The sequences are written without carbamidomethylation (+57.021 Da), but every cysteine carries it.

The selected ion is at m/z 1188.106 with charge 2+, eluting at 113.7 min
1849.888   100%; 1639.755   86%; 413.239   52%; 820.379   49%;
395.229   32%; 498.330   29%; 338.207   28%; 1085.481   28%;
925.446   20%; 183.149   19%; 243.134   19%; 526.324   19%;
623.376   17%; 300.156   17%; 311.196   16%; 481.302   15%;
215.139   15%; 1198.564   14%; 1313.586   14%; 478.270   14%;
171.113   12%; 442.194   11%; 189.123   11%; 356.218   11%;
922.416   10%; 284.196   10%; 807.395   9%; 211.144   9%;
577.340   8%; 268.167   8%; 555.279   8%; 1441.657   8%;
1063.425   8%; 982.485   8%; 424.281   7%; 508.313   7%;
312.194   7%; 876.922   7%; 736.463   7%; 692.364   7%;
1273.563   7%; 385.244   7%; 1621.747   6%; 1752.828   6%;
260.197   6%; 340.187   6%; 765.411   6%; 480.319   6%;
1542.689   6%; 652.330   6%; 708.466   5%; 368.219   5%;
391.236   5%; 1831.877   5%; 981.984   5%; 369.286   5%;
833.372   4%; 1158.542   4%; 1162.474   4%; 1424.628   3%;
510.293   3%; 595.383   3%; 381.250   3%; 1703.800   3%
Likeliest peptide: ELLGLPLPTQDIYDDDVSMIK
Confidence in the match: 99%
Modifications: none | Formula: C106H171N23O36S | Intensity explained: 86% | Cleavages seen: 18 of 20 | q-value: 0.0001 | Protein match: Ankyrin repeat protein 3 (GL50803_0012139, A8B9H1) | Residues: 472-492 | Organism: Giardia intestinalis | Precursor neutral mass: 2374.197 Da | Residues whose order the peaks leave open: E1-L2, I20-K21
Annotated peaks: y2 260.197, y3 391.236, y4 478.270, y5 577.340, y6 692.364, y7 807.395, y8 922.416, y9 1085.481, y10 1198.564, y11 1313.586, y12 1441.657, y13 1542.689, y14 1639.755, y14(2+) 820.379, y15 1752.828, y15(2+) 876.922, y16 1849.888, y16(2+) 925.446, y17(2+) 981.984, b2 243.134, b3 356.218, b4 413.239, b5 526.324, b6 623.376, b7 736.463, y12-NH3 1424.628, y14-H2O 1621.747, y16-H2O 1831.877, b3-H2O 338.207, b4-H2O 395.229, b5-H2O 508.313, a2 215.139, a4 385.244, a5 498.330, a6 595.383, a7 708.466, internal LG 171.113, internal LP-CO 183.149, internal LP 211.144, internal GLP 268.167, internal LLG 284.196, internal LPT 312.194, internal LGLP 381.250, internal PTQD 442.194, internal PTQDI 555.279, internal PLPTQD 652.330, y17(2+) M+1 982.485

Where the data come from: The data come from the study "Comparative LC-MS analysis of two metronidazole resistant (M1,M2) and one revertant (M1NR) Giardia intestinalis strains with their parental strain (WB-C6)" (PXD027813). The sample is from Giardia lamblia ATCC 50803. Trophozoites grown to 80% confluence in TYI-S-33, PBS-washed pellets lysed in octyl glucopyranoside/6 M urea, reduced, alkylated, on-filter trypsin digest; label-free 150 min C18 reversed-phase gradient on Q Exactive Plus Orbitrap. Experimental condition: material: trophozoite cells; medium: TYI-S-33; strain: WB-C6; genotype: parental, metronidazole sensitive. The proteins had been digested by trypsin. The mass spectrometer used was Q Exactive Plus, with HCD as the fragmentation method.